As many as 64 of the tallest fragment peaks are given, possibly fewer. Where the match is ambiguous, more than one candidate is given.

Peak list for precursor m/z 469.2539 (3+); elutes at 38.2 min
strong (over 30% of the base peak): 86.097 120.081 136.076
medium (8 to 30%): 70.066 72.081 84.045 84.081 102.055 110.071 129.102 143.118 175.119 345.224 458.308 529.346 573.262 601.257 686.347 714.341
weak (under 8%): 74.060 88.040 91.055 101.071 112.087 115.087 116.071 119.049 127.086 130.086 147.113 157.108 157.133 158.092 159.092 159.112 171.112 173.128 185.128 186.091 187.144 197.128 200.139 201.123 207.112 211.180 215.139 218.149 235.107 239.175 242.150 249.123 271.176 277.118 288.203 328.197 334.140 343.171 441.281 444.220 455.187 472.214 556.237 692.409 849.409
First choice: RGEEELYALGIR
Certainty: 0.99
Elemental formula: C61H100N18O20
Precursor mass error: +2.7 ppm
Cleavages seen: 9 of 11
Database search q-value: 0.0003
Neutral mass: 1404.740 Da
Order taken from the database: R1-E3
Assignments:
E-18 immonium: 84.05
L/I immonium: 86.10
E immonium: 102.06
R-17 immonium: 112.09
Y immonium: 136.08
LG-28 internal: 143.12
y1-18: 157.11
AL-28 internal: 157.13
y1-17: 158.09
LG internal: 171.11
y1: 175.12
AL internal: 185.13
YA-28 internal: 207.11
YA internal: 235.11
ALG internal: 242.15
y2-17: 271.18
y2: 288.20
y3-17: 328.20
b3: 343.17
y3: 345.22
y4-17: 441.28
a4: 444.22
b4-17: 455.19
y4: 458.31
b4: 472.21
y5: 529.35
a5: 573.26
b5: 601.26
a6: 686.35
y6: 692.41
b6: 714.34

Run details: Protein digestion was performed with trypsin. The spectra were recorded with HCD fragmentation.